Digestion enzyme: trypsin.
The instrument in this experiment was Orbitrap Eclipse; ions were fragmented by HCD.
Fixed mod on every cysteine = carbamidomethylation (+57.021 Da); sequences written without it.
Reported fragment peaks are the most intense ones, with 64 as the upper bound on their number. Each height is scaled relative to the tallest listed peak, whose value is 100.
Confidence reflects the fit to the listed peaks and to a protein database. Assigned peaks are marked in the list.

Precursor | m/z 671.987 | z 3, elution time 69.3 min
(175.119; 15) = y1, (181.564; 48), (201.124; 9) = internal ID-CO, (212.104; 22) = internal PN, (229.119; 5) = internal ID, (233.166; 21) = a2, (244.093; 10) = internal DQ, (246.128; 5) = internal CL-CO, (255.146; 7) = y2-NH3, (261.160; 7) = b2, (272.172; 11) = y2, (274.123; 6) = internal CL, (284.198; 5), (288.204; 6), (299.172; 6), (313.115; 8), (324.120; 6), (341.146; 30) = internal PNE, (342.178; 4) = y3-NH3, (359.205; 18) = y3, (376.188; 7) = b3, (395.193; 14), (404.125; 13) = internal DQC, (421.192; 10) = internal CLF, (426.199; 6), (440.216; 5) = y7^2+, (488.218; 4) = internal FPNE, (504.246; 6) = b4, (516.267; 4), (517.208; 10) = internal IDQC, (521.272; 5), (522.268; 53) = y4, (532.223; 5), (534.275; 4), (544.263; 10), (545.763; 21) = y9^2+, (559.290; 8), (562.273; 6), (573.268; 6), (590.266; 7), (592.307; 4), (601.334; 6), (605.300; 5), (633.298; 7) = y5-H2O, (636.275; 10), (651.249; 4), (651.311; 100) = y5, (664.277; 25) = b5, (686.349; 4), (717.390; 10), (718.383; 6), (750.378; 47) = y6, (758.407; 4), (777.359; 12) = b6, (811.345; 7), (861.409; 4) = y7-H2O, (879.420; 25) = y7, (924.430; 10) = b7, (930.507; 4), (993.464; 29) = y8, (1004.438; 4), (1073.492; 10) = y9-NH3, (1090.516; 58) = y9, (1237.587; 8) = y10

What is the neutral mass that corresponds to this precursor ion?
Computed: 2012.939 Da. Method: (m/z − 1.00728) × 3.

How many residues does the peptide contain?
Residue count: 16.

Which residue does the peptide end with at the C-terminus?
R (arginine).

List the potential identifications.
FIDQCLFPNEVEYSPR
Probability correct: 99%

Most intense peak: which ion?
The ion observed at m/z 651.311 is y5. It represents the last 5 residues (EYSPR), charge 1+.

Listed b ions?
b2, b3, b4, b5, b6 and b7.

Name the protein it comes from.
Tyrosine-protein phosphatase YVH1 (YVH1, Q02256), residues 85 to 100.